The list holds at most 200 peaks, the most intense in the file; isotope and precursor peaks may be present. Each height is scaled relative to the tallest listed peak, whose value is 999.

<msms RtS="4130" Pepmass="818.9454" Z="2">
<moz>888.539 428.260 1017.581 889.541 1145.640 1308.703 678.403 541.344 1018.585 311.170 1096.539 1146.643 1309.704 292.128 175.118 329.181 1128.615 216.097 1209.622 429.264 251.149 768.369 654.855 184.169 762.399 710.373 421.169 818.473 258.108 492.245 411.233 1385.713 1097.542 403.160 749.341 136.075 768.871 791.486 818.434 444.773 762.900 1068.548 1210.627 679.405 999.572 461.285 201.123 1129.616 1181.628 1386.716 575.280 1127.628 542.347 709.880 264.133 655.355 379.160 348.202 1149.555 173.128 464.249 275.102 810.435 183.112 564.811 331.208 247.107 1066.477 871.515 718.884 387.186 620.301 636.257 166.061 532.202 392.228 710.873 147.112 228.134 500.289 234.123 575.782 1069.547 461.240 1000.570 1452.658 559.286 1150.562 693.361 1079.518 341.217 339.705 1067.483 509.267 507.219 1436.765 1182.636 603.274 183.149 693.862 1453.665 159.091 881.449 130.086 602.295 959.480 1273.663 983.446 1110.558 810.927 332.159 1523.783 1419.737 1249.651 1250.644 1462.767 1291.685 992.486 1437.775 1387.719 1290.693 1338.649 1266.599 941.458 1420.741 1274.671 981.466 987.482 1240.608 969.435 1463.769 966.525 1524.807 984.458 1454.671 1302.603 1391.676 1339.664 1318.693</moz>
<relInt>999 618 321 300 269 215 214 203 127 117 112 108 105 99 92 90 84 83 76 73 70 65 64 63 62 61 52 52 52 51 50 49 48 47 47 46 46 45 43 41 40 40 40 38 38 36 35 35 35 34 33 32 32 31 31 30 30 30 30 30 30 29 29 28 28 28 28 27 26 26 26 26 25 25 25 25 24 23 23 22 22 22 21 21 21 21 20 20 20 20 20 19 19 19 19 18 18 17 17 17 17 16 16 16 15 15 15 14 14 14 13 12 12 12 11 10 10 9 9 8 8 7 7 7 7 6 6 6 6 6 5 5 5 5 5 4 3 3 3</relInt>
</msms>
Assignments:
ion	m/z
y1+	175.118
y3+	331.208
y4+	428.260
y5+	541.344
y6+	678.403
y7+	791.486
y8+	888.539
y8++	444.773
y9+	1017.581
y10+	1145.640
y11+	1308.703
y11++	654.855
y12+	1436.765
y12++	718.884
y13+	1523.783
y13++	762.399
b2+	201.123
b3+	329.181
b4+	492.245
b5+	620.301
b6+	749.341
b8+	959.480
b9+	1096.539
b10+	1209.622
b13+	1462.767
y4-NH3+	411.233
y8-NH3+	871.515
y9-H2O+	999.572
y9-H2O++	500.289
y10-H2O+	1127.628
y10-NH3+	1128.615
y10-NH3++	564.811
y11-H2O+	1290.693
y11-NH3+	1291.685
y12-NH3+	1419.737
y12-H2O++	709.880
y12-NH3++	710.373
b2-H2O+	183.112
b3-H2O+	311.170
b5-H2O+	602.295
b5-NH3+	603.274
b9-NH3+	1079.518
a2+	173.128
a4+	464.249
a9+	1068.548
a10+	1181.628
p-NH3++	810.435
internal SQ	216.097
internal IH	251.149
internal QE	258.108
internal QY-CO	264.133
internal QY	292.128
internal PIH	348.202
internal SQY	379.160
internal YQE-H2O	403.160
internal YQE	421.169
internal PIHL	461.285
internal SQYQ	507.219
immonium Y	136.075
y4+ iso1	429.264
y5+ iso1	542.347
y11++ iso1	655.355
y6+ iso1	679.405
y12-NH3++ iso1	710.873
y13++ iso1	762.900
y8+ iso1	889.541
y9-H2O+ iso1	1000.570
y9+ iso1	1018.585
a9+ iso1	1069.547
b9+ iso1	1097.542
y10-NH3+ iso1	1129.616
y10+ iso1	1146.643
a10+ iso1	1182.636
b10+ iso1	1210.627
y11+ iso1	1309.704
y12-NH3+ iso1	1420.741
y12+ iso1	1437.775
b13+ iso1	1463.769
Top candidate: LSQYQEPIHLPGVR [99%]
Modifications: none; Elemental formula: C74H117N21O21; Precursor mass error: +1.8 ppm; Explained intensity: 84%; Backbone bonds with an ion: 12 of 13; Species: Mus musculus; Residues the ladder does not order: G12-V13

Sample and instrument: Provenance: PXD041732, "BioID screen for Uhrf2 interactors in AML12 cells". The analysed material came from Mus musculus. Peptides were generated by digestion with trypsin. Note that the instrument was Q Exactive HF.